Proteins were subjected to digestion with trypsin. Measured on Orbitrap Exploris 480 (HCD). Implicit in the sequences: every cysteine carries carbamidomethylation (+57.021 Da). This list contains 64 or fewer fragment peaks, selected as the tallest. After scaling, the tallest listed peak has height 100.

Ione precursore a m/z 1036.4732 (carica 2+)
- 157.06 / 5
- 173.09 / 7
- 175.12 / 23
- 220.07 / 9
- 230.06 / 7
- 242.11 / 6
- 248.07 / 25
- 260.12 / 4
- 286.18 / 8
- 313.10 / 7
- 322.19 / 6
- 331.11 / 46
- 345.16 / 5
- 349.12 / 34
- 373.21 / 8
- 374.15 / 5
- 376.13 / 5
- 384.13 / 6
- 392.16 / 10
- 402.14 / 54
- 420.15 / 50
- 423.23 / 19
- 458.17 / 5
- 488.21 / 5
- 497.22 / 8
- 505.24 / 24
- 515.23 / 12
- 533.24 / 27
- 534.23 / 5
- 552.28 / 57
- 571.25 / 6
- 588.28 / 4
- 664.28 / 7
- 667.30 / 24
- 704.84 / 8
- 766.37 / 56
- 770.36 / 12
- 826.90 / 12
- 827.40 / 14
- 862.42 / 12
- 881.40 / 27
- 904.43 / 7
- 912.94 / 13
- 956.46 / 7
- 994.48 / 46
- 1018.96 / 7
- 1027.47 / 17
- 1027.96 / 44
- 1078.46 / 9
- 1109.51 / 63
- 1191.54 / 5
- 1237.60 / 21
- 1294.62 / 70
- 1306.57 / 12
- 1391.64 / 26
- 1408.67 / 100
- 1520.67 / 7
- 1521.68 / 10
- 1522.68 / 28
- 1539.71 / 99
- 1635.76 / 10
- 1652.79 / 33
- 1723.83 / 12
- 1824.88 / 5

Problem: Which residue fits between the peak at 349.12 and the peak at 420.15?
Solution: The interval measures 71.03 and matches alanine (A), residue mass 71.04.

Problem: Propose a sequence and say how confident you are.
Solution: CSTALMNGKDLDVDETFR (secure, 99%)

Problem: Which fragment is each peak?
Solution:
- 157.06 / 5 ?
- 173.09 / 7 internal TA
- 175.12 / 23 y1
- 220.07 / 9 a2
- 230.06 / 7 b2-18
- 242.11 / 6 internal STA-18
- 248.07 / 25 b2
- 260.12 / 4 internal STA
- 286.18 / 8 internal TAL
- 313.10 / 7 ?
- 322.19 / 6 y2
- 331.11 / 46 b3-18
- 345.16 / 5 ?
- 349.12 / 34 b3
- 373.21 / 8 internal STAL
- 374.15 / 5 ?
- 376.13 / 5 ?
- 384.13 / 6 ?
- 392.16 / 10 a4
- 402.14 / 54 b4-18
- 420.15 / 50 b4
- 423.23 / 19 y3
- 458.17 / 5 ?
- 488.21 / 5 ?
- 497.22 / 8 ?
- 505.24 / 24 a5
- 515.23 / 12 b5-18
- 533.24 / 27 b5
- 534.23 / 5 ?
- 552.28 / 57 y4
- 571.25 / 6 ?
- 588.28 / 4 ?
- 664.28 / 7 b6
- 667.30 / 24 y5
- 704.84 / 8 y12^2
- 766.37 / 56 y6
- 770.36 / 12 y13^2
- 826.90 / 12 y14^2
- 827.40 / 14 y14^2 iso1
- 862.42 / 12 y15^2
- 881.40 / 27 y7
- 904.43 / 7 y16-17^2
- 912.94 / 13 y16^2
- 956.46 / 7 y17^2
- 994.48 / 46 y8
- 1018.96 / 7 ?
- 1027.47 / 17 p-18^2
- 1027.96 / 44 p-17^2
- 1078.46 / 9 b10
- 1109.51 / 63 y9
- 1191.54 / 5 b11
- 1237.60 / 21 y10
- 1294.62 / 70 y11
- 1306.57 / 12 b12
- 1391.64 / 26 y12-17
- 1408.67 / 100 y12
- 1520.67 / 7 b14
- 1521.68 / 10 b14 iso1
- 1522.68 / 28 y13-17
- 1539.71 / 99 y13
- 1635.76 / 10 y14-17
- 1652.79 / 33 y14
- 1723.83 / 12 y15
- 1824.88 / 5 y16